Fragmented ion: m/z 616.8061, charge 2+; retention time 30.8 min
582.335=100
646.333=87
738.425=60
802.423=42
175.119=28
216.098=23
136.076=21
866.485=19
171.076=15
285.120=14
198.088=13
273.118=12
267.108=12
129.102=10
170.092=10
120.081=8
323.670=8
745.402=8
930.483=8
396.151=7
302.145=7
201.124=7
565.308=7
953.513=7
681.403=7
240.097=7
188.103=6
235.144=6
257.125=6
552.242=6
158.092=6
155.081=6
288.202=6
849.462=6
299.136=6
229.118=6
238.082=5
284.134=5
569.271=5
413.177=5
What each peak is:
158.092 y1-NH3
175.119 y1
188.103 a3
198.088 b3-H2O
216.098 b3
273.118 int. SQG
285.120 b4-H2O
288.202 y2
413.177 b5-H2O
569.271 b7-H2O
582.335 y5-CH4SO
646.333 y5
681.403 y6-CH4SO
738.425 y7-CH4SO
745.402 y6
802.423 y7
866.485 y8-CH4SO
930.483 y8
953.513 y9-CH4SO
Candidates, best first: {"GGTSQGVPM(+15.99)NLR": "99%"}
Modified residues: oxidation on M9
Molecular formula: C49H85N17O18S
Calculated monoisotopic mass: 1231.5979 Da
Error: -0.2 ppm
Explained intensity: 73%
Bonds covered: 7 of 11
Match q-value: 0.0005
Protein match: Penicillin-binding protein 1A (mrcA, A0A918PUD7)
Protein positions: 646-657
Organism: Echinicola pacifica
Order taken from the database: G1-T3, P8-N10

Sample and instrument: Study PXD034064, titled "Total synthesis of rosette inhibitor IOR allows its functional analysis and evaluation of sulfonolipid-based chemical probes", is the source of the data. enzyme=trypsin.